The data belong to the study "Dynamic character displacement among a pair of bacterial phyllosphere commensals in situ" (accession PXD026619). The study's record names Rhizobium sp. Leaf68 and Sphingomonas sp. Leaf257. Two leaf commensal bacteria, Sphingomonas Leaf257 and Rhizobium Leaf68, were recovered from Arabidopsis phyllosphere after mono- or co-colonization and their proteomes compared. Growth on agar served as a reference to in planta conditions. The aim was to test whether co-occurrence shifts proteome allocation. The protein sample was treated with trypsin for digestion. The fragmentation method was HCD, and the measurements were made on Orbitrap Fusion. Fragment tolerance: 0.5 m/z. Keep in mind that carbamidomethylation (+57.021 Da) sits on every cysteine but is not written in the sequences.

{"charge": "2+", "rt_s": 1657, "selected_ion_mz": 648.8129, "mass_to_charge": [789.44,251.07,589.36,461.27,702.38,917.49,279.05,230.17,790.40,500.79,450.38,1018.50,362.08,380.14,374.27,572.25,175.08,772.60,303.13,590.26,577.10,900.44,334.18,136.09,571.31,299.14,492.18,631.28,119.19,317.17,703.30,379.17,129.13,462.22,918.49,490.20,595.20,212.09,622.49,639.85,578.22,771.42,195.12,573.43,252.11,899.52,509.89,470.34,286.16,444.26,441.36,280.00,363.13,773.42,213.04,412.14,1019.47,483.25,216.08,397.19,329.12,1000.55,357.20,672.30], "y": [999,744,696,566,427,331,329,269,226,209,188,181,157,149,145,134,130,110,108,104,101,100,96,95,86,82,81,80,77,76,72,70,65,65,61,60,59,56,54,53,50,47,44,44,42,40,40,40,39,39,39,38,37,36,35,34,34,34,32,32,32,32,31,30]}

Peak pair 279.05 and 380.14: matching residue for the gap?
They sit 101.09 apart, and that matches threonine (T) (residue mass 101.05).

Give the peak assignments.
Imm-Y 136.09; y1 175.08; a2 251.07; b2 279.05; y2 303.13; y3-NH3 357.20; b3-H2O 362.08; y3 374.27; b3 380.14; y4-NH3 444.26; y8-H2O++ 450.38; y4 461.27; y4 M+1 462.22; b4-H2O 490.20; y9-H2O++ 500.79; y9++ 509.89; y5-H2O 571.31; y5-NH3 572.25; y5-NH3 M+1 573.43; y5 589.36; y5 M+1 590.26; b5 595.20; precursor-H2O++ 639.85; y6 702.38; y6 M+1 703.30; y7-H2O 771.42; y7 789.44; y7 M+1 790.40; y8-H2O 899.52; y8-NH3 900.44; y8 917.49; y8 M+1 918.49; y9-H2O 1000.55; y9 1018.50; y9 M+1 1019.47

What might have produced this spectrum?
1) DYTQSIQSAQR, near certain, 99%